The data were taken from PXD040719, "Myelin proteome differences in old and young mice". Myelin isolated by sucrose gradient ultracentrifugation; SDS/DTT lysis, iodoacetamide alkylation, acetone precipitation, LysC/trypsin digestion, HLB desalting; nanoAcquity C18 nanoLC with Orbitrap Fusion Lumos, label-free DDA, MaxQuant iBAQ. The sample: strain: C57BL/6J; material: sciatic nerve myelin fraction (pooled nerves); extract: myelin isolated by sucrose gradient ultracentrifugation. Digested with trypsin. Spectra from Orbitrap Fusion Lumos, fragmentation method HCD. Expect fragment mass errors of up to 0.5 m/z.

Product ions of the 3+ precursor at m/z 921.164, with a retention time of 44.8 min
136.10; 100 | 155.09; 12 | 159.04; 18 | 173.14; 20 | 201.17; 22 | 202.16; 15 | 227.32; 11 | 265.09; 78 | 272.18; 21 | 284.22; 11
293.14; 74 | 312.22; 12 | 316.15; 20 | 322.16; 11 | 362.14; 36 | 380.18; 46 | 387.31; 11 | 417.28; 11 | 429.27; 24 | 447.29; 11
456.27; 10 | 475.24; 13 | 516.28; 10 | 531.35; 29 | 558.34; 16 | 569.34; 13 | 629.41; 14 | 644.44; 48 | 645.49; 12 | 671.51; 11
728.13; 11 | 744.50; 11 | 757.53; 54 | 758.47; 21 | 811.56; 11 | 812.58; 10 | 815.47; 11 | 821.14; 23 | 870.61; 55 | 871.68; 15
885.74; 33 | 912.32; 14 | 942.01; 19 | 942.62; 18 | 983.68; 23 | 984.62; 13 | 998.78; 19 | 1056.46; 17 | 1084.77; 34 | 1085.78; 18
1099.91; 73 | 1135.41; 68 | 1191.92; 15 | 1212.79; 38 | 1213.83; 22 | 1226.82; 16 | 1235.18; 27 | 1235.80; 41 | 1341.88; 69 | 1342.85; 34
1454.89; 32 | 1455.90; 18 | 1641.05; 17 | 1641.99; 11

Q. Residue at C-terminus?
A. Residue: lysine (K).

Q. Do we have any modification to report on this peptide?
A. Modifications to report: none.

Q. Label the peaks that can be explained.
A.
417.28 → y3 +NRK
531.35 → y4 +N
644.44 → y5 +L
757.53 → y6 +I
870.61 → y7 +I
983.68 → y8 +I
1084.77 → y9 +T
1212.79 → y10 +Q
1341.88 → y11 +E
671.51 → y11++
1454.89 → y12 +I
728.13 → y12++
1641.05 → y13 +W
821.14 → y13++
885.74 → y14++ +E
942.01 → y15++ +L
998.78 → y16++ +L
1056.46 → y17++ +D
1099.91 → y18++ +S
1135.41 → y19++ +A
1191.92 → y20++ +L
1235.18 → y21++ +S
293.14 → b2 +YE
380.18 → b3 +S
362.14 → b3-H2O
475.24 → b4-H2O
265.09 → a2
136.10 → immonium Y
159.04 → immonium W
645.49 → y5 isotope
758.47 → y6 isotope
871.68 → y7 isotope
984.62 → y8 isotope
1085.78 → y9 isotope
1213.83 → y10 isotope
1342.85 → y11 isotope
1455.90 → y12 isotope
1641.99 → y13 isotope

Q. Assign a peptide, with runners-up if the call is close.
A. YESLASDLLEWIEQTIIILNNRK
Chance of being right: 99%

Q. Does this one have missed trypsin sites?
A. 1 altogether: after R22.

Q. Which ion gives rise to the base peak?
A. mz=136.10; ion=immonium Y; description=the immonium ion of tyrosine